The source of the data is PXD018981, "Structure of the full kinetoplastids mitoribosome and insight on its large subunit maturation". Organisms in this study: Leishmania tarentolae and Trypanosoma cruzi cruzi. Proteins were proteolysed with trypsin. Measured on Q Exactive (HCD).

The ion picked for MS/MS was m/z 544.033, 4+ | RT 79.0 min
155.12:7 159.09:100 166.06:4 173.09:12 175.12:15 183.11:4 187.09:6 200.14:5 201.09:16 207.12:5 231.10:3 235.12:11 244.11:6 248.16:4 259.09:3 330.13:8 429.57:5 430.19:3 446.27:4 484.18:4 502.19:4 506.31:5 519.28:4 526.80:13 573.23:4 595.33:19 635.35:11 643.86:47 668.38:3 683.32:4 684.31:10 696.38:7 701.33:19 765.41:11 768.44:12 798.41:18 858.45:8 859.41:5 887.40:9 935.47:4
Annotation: W immonium 159.09, internal AE-CO 173.09, y1 175.12, b2-NH3 183.11, b2 200.14, internal AE 201.09, internal PH-CO 207.12, internal EE-CO 231.10, internal PH 235.12, internal WG 244.11, internal EE 259.09, internal AEE 330.13, y11^3 429.57, internal WGW 430.19, y4 446.27, internal EEWG 502.19, internal PHQR 519.28, y9^2 526.80, y10^2 595.33, y11-NH3^2 635.35, y11^2 643.86, b6-H2O 683.32, b6 701.33, y13^2 765.41, y7 768.44, y14^2 858.45, a7 859.41, b7 887.40
Candidate sequences:
1. KAEEWGWPHQRPPQTGLR, near certain
Modified residues: none | Calculated monoisotopic mass: 2172.0977 Da | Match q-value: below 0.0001 | Protein match: Large ribosomal subunit protein uL23m (LtaPh_2509400, A0A640KI00) | Residues: 119-136 | Observed mass: 2172.103 Da